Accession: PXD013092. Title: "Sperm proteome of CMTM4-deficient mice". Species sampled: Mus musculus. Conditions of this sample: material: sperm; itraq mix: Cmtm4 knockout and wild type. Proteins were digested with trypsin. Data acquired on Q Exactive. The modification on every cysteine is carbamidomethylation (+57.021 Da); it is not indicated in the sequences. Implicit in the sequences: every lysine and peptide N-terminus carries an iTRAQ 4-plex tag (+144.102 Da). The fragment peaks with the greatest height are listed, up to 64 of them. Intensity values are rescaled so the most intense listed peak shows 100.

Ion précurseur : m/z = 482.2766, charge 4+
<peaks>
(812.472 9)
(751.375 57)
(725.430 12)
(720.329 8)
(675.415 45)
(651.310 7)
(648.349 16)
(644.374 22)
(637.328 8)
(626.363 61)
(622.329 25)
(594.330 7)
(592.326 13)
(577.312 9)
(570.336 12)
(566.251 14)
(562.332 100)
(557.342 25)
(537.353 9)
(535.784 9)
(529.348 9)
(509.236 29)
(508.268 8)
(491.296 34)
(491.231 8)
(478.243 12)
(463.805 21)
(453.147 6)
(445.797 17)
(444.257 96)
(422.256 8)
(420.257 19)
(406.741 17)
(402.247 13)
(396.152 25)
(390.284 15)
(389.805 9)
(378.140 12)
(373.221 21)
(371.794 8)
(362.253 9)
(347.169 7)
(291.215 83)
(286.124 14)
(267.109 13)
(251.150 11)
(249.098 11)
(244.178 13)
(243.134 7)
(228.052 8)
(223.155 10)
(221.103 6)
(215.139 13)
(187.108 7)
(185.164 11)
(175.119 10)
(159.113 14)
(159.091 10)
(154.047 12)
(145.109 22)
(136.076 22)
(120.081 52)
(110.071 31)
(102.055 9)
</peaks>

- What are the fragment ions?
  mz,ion
291.215,y1 +K
420.257,y2 +E
491.296,y3 +A
562.332,y4 +A
675.415,y5 +I
812.472,y6 +H
406.741,y6(2+)
535.784,y8(2+) +EE
592.326,y9(2+) +L
244.178,b1 +V
373.221,b2 +E
444.257,b3 +A
557.342,b4 +L
644.374,b5 +S
402.247,y2-H2O
626.363,b5-H2O
725.430,b6-H2O
529.348,a4
159.113,int SV-CO
187.108,int SV
215.139,int LE-CO
223.155,int HI-CO
243.134,int LE
249.098,int EH-H2O
251.150,int HI
267.109,int EH
378.140,int EEH-H2O
396.152,int EEH
509.236,int LEEH
102.055,imm(E)
110.071,imm(H)
145.109,whole tag

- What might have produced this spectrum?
  1. VEALSVLEEHIAAEK - 99%

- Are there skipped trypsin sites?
  No, none.

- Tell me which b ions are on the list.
  b1, b2, b3, b4 and b5.

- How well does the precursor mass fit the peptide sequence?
  Theoretical m/z = 482.2751, thus error = +3.1 ppm.